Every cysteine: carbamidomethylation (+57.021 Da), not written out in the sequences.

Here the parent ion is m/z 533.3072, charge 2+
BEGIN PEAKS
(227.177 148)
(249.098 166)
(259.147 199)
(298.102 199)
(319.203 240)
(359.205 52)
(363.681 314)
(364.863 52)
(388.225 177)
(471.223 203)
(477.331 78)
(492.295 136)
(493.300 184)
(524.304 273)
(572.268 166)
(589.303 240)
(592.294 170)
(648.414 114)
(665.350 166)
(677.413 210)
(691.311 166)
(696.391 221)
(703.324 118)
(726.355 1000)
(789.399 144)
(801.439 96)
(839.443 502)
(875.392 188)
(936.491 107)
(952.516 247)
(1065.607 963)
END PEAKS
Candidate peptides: {"ILIHQANEK": "99%"}
Formula: C47H80N14O14
Calculated monoisotopic mass: 1064.5978 Da
Intensity explained: 55%
Backbone bonds with an ion: 4 of 8
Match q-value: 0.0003
Residues whose order the peaks leave open: Q5-K9
Assignments:
b2	227.177
y6 2+	363.681
int LIHQ	492.295
p-H2O 2+	524.304
y5-NH3	572.268
y5	589.303
y6	726.355
y7	839.443
y8	952.516
p	1065.607

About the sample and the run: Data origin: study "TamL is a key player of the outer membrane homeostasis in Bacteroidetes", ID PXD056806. The sample material stems from Flavobacterium johnsoniae. Recorded for this sample: medium: CYE medium. For digestion, trypsin was used. Instrument = timsTOF Pro.